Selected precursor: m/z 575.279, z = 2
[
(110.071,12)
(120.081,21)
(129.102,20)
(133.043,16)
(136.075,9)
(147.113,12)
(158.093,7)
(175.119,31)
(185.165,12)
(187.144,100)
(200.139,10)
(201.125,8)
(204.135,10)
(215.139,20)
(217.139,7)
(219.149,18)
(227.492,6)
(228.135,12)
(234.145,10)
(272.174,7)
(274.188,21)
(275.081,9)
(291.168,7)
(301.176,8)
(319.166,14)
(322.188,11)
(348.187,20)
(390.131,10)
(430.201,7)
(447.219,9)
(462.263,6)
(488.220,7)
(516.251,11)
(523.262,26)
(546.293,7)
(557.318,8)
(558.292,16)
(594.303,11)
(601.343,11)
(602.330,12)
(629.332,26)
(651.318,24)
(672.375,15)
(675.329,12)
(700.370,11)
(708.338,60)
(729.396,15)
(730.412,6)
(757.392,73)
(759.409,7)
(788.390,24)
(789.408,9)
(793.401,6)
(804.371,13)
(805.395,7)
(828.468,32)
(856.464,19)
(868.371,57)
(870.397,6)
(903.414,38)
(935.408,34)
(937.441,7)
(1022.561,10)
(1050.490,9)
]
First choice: TIMEEVQDGK
Match probability: 99%
Molecular formula: C47H80N12O19S; Calculated mass: 1148.5383 Da; Cleavages seen: 8 of 9; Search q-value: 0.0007; Protein match: IF rod domain-containing protein (KRT42, A0A3Q1LSG0); Taxon: Bos taurus; Stretches of unproven order: T1-I2
Peaks accounted for:
147.113 y1
204.135 y2
319.166 y3
447.219 y4
546.293 y5
675.329 y6
804.371 y7
935.408 y8
215.139 b2
129.102 y1-H2O
430.201 y4-NH3
187.144 a2
390.131 internal MEE

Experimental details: The sample was prepared from Bos taurus. Sample conditions: strain: Holstein; material: rumen epithelium. Digestion enzyme: trypsin. Acquired on Q Exactive HF with HCD.